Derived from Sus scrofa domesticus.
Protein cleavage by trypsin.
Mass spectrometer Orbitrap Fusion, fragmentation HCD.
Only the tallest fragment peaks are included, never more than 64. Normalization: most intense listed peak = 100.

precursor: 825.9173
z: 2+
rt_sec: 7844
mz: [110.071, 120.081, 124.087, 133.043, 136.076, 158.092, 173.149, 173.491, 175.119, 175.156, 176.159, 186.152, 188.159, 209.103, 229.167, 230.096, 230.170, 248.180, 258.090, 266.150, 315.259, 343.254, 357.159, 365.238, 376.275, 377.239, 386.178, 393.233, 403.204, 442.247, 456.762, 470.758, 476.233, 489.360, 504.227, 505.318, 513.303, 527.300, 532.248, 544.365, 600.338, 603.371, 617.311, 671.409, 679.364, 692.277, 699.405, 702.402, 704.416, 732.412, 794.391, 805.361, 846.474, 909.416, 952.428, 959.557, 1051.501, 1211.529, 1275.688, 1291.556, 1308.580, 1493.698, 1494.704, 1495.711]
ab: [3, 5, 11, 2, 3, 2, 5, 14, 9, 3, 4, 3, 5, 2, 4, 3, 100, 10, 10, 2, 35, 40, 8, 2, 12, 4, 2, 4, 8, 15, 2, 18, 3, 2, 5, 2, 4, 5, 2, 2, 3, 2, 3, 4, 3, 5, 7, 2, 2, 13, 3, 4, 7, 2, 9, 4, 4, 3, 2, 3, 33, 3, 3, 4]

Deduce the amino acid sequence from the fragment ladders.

Taking the precursor at m/z 825.9173 with its charge of 2+, we get a neutral mass of 1649.820 Da.

y-ion ladder, read starting at the C-terminus, from H2O plus a proton (19.018):
y1 175.119: +156.101 = R
y3 403.204: +228.085 = maybe M + P, or N + N; order not shown
y4 532.248: +129.044 = E
y5 692.277: +160.029 = C(+57.02)
y6 805.361: +113.084 = L/I
y7 952.428: +147.067 = F
y8 1051.501: +99.073 = V
y9 1211.529: +160.028 = C(+57.02)
y10 1308.580: +97.051 = P
The whole peptide (MH+) lies 342.25 above the last y ion, matching L/I with the terminal +229.16

Reading from the N-terminal end, the b series starts at a proton (1.007):
b1 343.254: +342.247 = L/I with the terminal +229.16
b3 600.338: +257.084 = maybe C(+57.02) + P, or E + Q; order not shown
b4 699.405: +99.067 = V
b5 846.474: +147.069 = F
b6 959.557: +113.083 = L/I

Result: (tmt)-LPC(cam)VFLC(cam)E<gap 228.085>R, incomplete where a mass is shown. Leu and Ile weigh the same, so both are written L.

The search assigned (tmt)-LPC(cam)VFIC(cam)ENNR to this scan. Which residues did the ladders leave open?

NN accounts for the 228.085 gap (calc. 228.086).
Calculated mass 1649.822 Da; observed 1649.820 Da.

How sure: confident
Identified fragments:
mz,ion
120.081,imm F
133.043,imm C(cam)
158.092,y1-NH3
175.119,y1
230.170,intact tag
315.259,a1
343.254,b1
357.159,internal PC(cam)V
386.178,y3-NH3
403.204,y3
504.227,internal PC(cam)VF
532.248,y4
600.338,b3
617.311,internal PC(cam)VFI
671.409,a4
692.277,y5
699.405,b4
805.361,y6
846.474,b5
952.428,y7
959.557,b6
1051.501,y8
1211.529,y9
1291.556,y10-NH3
1308.580,y10